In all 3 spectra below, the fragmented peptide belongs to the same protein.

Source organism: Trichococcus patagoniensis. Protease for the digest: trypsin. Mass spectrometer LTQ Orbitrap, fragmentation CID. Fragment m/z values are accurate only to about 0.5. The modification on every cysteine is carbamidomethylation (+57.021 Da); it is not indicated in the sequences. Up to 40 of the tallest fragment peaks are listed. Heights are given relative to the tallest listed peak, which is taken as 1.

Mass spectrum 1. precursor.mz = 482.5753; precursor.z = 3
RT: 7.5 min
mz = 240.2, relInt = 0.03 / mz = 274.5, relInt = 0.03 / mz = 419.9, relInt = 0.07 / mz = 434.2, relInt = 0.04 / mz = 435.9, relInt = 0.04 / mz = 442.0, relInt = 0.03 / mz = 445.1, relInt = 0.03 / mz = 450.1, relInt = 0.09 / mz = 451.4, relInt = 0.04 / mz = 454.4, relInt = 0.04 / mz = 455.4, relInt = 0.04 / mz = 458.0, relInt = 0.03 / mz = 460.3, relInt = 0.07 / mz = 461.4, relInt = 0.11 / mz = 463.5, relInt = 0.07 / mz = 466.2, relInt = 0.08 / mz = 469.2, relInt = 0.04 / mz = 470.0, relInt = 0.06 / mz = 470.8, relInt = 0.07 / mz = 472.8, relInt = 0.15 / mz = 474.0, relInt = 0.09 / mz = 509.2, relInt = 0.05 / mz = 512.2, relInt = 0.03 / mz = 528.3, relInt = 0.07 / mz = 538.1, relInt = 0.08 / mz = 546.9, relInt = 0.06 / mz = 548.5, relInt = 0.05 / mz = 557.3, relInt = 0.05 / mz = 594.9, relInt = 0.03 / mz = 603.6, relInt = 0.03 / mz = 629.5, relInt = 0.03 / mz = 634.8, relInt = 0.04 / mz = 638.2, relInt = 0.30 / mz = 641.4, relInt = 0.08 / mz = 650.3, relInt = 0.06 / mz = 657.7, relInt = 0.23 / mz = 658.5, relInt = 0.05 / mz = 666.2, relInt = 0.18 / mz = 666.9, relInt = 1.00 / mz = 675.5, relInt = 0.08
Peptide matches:
  IGSIHDKM[+15.9949]DNTAK, secure
Labelled peaks:
538.1 → y9++
594.9 → y10++
638.2 → y11++
666.9 → y12++
450.1 → b8++
641.4 → b12-H2O++

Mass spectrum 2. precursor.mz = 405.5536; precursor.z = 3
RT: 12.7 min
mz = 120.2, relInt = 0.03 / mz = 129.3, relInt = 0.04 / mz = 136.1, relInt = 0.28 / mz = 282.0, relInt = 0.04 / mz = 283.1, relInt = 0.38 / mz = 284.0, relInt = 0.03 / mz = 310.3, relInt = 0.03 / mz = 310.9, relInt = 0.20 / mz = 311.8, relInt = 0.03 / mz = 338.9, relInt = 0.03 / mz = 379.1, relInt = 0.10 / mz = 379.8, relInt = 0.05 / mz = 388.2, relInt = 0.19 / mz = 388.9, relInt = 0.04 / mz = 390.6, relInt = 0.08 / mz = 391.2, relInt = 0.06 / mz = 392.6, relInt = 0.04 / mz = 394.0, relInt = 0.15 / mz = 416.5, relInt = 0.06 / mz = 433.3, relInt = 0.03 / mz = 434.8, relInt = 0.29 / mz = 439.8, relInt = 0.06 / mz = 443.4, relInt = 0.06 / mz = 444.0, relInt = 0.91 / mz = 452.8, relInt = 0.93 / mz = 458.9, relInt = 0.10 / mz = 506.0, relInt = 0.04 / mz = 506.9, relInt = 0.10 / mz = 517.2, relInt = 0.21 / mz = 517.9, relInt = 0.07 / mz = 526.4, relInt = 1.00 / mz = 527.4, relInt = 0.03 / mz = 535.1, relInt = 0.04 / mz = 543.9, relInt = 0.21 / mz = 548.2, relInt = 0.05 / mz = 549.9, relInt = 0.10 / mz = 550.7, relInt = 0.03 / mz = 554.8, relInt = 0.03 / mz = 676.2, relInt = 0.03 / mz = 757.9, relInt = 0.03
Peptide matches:
  YFEVKDKTGK, secure
Labelled peaks:
548.2 → y5+
676.2 → y6+
388.2 → y7++
452.8 → y8++
526.4 → y9++
310.9 → b2+
439.8 → b3+
506.0 → b8++
379.1 → y7-H2O++
517.2 → y9-H2O++
283.1 → a2+
136.1 → imm Y

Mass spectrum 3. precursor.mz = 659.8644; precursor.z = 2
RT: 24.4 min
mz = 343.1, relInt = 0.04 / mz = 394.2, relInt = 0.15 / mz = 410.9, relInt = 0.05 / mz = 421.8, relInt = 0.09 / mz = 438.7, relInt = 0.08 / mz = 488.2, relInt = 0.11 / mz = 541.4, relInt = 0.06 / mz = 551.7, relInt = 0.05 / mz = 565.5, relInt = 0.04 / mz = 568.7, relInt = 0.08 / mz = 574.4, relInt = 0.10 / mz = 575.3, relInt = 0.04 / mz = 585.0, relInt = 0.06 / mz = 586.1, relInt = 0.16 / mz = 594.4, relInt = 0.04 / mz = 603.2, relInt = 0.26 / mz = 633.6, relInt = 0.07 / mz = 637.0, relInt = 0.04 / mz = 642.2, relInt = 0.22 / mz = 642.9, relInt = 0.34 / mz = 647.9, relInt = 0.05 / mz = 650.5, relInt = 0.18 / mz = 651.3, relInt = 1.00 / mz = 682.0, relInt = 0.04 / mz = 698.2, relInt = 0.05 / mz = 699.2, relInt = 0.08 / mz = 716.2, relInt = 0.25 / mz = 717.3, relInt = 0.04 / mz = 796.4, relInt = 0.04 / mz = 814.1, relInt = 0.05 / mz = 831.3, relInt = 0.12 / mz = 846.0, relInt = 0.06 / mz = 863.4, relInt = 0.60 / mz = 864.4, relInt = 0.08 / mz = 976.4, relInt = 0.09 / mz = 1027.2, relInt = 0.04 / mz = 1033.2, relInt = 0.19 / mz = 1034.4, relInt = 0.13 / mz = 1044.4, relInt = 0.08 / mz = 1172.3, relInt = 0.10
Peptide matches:
  NGNGLFIDNVKK, secure
Labelled peaks:
488.2 → y4+
863.4 → y7+
976.4 → y8+
574.4 → y10++
343.1 → b4+
831.3 → b8+
1044.4 → b10+
586.1 → b6-NH3+
699.2 → b7-NH3+
603.2 → y5+ or b6+
716.2 → b7+ or y6+
650.5 → precursor-H2O++
864.4 → y7+ 13C

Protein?
Glycine--tRNA ligase beta subunit (glyS, A0A2T5IKB5).

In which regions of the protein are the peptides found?
YFEVKDKTGK (283-292), NGNGLFIDNVKK (302-313), IGSIHDKMDNTAK (354-366).

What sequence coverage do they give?
Out of 687 residues, 35; that is 5%.